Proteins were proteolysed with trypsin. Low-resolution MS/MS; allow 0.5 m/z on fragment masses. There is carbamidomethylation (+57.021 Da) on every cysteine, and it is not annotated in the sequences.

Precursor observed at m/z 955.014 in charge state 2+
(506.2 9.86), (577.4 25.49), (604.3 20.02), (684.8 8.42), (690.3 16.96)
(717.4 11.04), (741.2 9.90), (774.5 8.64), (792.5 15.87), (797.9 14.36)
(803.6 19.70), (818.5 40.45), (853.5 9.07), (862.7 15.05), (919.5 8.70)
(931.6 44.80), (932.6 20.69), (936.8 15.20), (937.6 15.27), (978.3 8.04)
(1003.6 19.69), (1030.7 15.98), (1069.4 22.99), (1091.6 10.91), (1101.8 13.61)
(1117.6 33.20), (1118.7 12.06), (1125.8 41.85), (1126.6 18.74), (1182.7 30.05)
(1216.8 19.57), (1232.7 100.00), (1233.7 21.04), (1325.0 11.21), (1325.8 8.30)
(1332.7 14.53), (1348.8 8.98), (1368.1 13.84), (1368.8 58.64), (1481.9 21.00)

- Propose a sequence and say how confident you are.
  ANELLK(+8.01)DNAELIASFSR(+10.01) (firm, 99%)

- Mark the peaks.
  506.2 y4, 577.4 y5, 690.3 y6, 774.5 b7-H2O, 792.5 b7, 803.6 y7, 862.7 y15++, 932.6 y8, 1003.6 y9, 1117.6 y10, 1118.7 y10 iso1, 1232.7 y11, 1233.7 y11 iso1, 1332.7 b12, 1368.8 y12, 1481.9 y13